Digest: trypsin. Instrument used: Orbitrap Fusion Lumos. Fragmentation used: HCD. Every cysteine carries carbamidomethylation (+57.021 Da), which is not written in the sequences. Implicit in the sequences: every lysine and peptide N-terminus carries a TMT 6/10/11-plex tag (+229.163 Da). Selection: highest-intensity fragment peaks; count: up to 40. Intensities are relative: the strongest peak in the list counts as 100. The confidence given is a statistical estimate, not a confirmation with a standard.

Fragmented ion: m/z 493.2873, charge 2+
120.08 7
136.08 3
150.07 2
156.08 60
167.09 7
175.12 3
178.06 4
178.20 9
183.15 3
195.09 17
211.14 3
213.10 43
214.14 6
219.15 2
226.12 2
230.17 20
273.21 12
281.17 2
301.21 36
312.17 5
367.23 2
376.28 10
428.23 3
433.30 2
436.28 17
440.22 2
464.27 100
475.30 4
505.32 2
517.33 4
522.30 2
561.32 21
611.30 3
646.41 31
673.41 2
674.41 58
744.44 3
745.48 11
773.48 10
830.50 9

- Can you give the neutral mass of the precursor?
  984.560 Da. Working: subtract the proton mass 1.00728 from the m/z, then multiply by 2.

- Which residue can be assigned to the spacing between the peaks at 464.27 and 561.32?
  A gap of 97.05 fits proline (P), residue mass 97.05.

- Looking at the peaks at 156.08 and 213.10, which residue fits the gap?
  For a gap of 57.02, the match is glycine (G), with residue mass 57.02.

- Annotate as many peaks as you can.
    156.08 y1
  213.10 y2
  312.17 y3
  522.30 y5
  301.21 b1
  464.27 b2
  561.32 b3
  674.41 b4
  773.48 b5
  830.50 b6
  195.09 y2-H2O
  273.21 a1
  436.28 a2
  646.41 a4
  745.48 a5
  183.15 internal PL-CO
  211.14 internal PL
  136.08 Y immonium
  230.17 cleaved tag

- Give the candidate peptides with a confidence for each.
  AYPLVGH
Conf.: 0.99
Other contenders: none found

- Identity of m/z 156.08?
  At m/z 156.08 the ion is y1, which denotes the last residue (H), charge 1+.

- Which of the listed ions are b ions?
  b1, b2, b3, b4, b5 and b6.

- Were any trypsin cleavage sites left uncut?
  Missed cleavages: none.